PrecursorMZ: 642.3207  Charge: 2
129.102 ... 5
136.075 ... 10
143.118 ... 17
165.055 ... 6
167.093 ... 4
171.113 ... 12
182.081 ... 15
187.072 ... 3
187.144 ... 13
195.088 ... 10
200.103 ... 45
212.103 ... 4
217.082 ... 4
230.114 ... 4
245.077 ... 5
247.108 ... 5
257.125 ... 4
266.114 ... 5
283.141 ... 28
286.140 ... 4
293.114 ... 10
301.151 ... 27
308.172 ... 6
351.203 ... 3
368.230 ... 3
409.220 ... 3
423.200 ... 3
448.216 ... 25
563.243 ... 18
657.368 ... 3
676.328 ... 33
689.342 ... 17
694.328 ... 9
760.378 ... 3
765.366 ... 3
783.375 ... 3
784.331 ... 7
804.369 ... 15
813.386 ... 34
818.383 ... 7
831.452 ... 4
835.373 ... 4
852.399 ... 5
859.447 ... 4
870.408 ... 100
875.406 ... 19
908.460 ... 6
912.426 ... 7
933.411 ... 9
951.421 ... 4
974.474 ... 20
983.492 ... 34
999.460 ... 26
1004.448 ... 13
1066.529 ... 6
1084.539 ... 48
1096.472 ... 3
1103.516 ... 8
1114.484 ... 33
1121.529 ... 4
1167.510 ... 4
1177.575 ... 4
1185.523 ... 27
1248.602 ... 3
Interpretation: AQTIGHLDRDAS
Posterior probability: 99%
Next best: nothing close
Theoretical neutral mass: 1282.6266 Da; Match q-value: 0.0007; Protein: Glutamate dehydrogenase (gdh-1, Q23621); Residues: 219-230; Organism: Caenorhabditis elegans; Neutral mass: 1282.627 Da; Order not shown by the fragments: A1-Q2, R9-S12
Assigned peaks:
m/z 870.408: y8
m/z 1084.539: y10
m/z 200.103: b2
m/z 813.386: y7
m/z 983.492: y9
m/z 676.328: y6
m/z 283.141: b3-H2O
m/z 301.151: b3
m/z 448.216: y4
m/z 563.243: y5
m/z 143.118: internal IG-CO
m/z 171.113: internal IG
m/z 195.088: internal GH
m/z 308.172: internal IGH
m/z 1066.529: y10-H2O
m/z 852.399: y8-H2O
m/z 167.093: internal GH-CO
m/z 212.103: internal QT-H2O
m/z 230.114: internal QT
m/z 409.220: internal TIGH
m/z 187.072: internal DA
m/z 423.200: internal GHLD

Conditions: Source organism: Caenorhabditis elegans. Experimental condition: strain: syp-4::ha(ie29); gfp::cosa-1(meIs8); genotype: HA-tagged SYP-4, GFP-tagged COSA-1; material: meiotic nuclei from germline; time: young adult (48 hours after L1); medium: peptone-enriched nematode growth medium with E. coli OP50; treatment: bait: anti-HA antibody (SYP-4::HA); extract: anti-HA immunoprecipitation, in-gel digestion. The protease used was chymotrypsin.